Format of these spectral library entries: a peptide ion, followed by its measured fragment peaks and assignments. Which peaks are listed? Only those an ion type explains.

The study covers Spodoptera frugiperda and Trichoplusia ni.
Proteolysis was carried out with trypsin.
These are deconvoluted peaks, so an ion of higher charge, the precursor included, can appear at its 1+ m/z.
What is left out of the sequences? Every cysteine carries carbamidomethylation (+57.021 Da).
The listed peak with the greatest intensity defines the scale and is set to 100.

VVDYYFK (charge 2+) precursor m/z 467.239
120.081 56 immonium F
129.102 31 y_1-H2O+
130.086 14 y_1-NH3+
136.076 69 immonium Y
147.113 32 y_1+
171.149 100 a_2+
199.144 15 b_2+
215.102 5 internal VD
251.102 27 internal DY-CO
276.171 9 y_2-H2O+
279.097 44 internal DY
283.144 12 internal YF-CO
294.181 61 y_2+
299.139 9 internal YY-CO
311.137 5 internal YF
327.134 8 internal YY
378.166 14 internal VDY
442.160 20 internal DYY
457.245 22 y_3+
620.307 17 y_4+
735.334 26 y_5+
834.403 13 y_6+
Conf.: very high